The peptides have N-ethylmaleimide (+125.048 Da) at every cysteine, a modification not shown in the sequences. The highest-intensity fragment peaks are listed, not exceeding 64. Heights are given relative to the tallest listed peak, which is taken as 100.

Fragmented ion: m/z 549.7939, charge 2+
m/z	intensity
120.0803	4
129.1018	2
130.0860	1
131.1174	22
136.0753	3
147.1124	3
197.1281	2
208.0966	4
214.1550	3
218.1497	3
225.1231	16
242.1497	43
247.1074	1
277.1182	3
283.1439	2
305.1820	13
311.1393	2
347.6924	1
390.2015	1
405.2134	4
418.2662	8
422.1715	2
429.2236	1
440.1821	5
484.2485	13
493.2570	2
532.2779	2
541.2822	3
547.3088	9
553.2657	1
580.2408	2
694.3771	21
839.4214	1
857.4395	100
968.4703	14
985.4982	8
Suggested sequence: LQYFEISAK
Certainty: very strong, 99%
PTMs: none
Formula: C52H79N11O15
Mass error: -2.2 ppm
Cleavages seen: 8 of 8
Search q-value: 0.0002
Measured neutral mass: 1097.573 Da
Marked peaks:
  120.08 immonium F
  129.10 y1-H2O
  130.09 y1-NH3
  136.08 immonium Y
  147.11 y1
  214.16 a2
  218.15 y2
  225.12 b2-NH3
  242.15 b2
  277.12 int(FE)
  283.14 int(YF-CO)
  305.18 y3
  311.14 int(YF)
  347.69 y6²⁺
  390.20 int(FEI)
  405.21 b3
  418.27 y4
  422.17 int(YFE-H2O)
  429.22 y7²⁺
  440.18 int(YFE)
  484.25 y8-H2O²⁺
  493.26 y8²⁺
  541.28 parent-NH3²⁺
  547.31 y5
  553.27 int(YFEI)
  694.38 y6
  857.44 y7
  968.47 y8-NH3
  985.50 y8

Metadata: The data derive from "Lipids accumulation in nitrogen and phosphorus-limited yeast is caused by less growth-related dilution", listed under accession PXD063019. Organisms in this study: Yarrowia lipolytica and Rhodotorula toruloides. Sample conditions: strain: IFO0880; material: cells; method: label-free data-dependent acquisition, Orbitrap Fusion Lumos. Digestion of the proteins employed trypsin. The spectra were recorded with HCD fragmentation.